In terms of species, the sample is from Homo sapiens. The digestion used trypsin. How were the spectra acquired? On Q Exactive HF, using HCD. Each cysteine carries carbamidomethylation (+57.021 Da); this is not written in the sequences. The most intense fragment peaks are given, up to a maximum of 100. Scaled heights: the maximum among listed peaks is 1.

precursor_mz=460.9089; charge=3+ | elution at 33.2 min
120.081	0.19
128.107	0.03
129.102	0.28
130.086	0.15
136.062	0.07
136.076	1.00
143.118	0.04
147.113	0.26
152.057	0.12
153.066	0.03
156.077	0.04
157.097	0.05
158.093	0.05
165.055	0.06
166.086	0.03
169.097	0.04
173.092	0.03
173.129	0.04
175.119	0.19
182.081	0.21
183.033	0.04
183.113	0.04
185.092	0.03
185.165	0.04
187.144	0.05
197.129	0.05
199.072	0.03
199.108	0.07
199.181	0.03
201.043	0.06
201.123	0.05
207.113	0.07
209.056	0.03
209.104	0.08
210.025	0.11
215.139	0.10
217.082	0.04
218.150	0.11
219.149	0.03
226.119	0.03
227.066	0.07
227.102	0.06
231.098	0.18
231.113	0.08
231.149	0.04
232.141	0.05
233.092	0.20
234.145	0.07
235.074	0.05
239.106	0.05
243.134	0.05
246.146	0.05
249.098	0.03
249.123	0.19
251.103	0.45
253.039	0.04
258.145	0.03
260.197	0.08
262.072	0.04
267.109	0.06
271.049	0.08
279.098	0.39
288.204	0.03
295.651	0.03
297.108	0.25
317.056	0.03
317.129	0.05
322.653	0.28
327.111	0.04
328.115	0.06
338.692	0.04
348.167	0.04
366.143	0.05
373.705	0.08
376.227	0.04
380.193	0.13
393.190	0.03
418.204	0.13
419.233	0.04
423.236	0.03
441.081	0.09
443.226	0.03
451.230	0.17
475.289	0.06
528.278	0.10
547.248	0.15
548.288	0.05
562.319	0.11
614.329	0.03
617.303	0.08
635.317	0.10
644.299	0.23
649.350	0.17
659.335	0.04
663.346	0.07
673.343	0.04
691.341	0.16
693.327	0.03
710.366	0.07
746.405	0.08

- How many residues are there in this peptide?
  Number of residues: 14.

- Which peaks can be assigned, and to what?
  129.102 [y1-H2O+], 130.086 [y1-NH3+], 147.113 [y1+], 201.123 [y4-NH3++], 215.139 [a2+], 226.119 [b4++], 243.134 [b2+], 260.197 [y2+], 373.705 [y8++], 380.193 [b3+], 423.236 [a4+], 451.230 [b4+], 475.289 [y5+], 548.288 [b5+], 562.319 [y6+], 617.303 [b6-H2O+], 635.317 [b6+], 649.350 [y7+], 746.405 [y8+]

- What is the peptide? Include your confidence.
  IEHAPSPSSGGTLK
Estimated confidence: confident

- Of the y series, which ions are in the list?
  y1, y2, y5, y6, y7 and y8.

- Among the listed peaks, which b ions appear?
  b2, b3, b4, b5 and b6.

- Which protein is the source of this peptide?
  Cyclin-dependent kinase 13 (CDK13, Q14004), residues 520 to 533.